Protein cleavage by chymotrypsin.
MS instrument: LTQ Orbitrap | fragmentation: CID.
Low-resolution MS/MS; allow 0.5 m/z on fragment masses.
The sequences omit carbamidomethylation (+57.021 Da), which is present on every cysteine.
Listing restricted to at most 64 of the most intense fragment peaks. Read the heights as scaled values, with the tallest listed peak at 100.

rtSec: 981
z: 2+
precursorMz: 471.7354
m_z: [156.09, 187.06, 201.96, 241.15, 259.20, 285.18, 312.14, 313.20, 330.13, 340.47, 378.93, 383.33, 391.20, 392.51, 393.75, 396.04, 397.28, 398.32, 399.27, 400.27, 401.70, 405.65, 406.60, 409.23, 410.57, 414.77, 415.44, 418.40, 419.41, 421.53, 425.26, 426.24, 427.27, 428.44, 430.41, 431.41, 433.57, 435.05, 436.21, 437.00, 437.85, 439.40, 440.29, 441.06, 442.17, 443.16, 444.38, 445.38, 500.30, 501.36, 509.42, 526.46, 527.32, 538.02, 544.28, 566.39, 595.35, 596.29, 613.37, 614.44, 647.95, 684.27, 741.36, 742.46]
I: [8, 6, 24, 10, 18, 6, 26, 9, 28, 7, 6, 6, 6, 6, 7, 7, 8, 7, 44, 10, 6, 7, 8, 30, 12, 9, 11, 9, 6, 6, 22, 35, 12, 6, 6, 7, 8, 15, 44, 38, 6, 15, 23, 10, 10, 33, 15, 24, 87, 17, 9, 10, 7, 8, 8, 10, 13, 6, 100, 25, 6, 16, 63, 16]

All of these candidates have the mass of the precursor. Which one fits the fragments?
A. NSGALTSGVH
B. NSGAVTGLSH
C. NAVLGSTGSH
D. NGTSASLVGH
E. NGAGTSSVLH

The answer is A.

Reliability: almost certain
Peak assignments: y1 = 156.09; b2 = 201.96; b3-H2O = 241.15; b3 = 259.20; y3 or b4-H2O = 312.14; b4 = 330.13; y4 = 399.27; y4 iso1 = 400.27; y9 2+ = 414.77; b5-H2O = 425.26; b5 = 443.16; y5 = 500.30; y5 iso1 = 501.36; b6 = 544.28; y6-H2O = 595.35; y6-H2O iso1 = 596.29; y6 = 613.37; y6 iso1 = 614.44; y7 = 684.27; y8 = 741.36; y8 iso1 = 742.46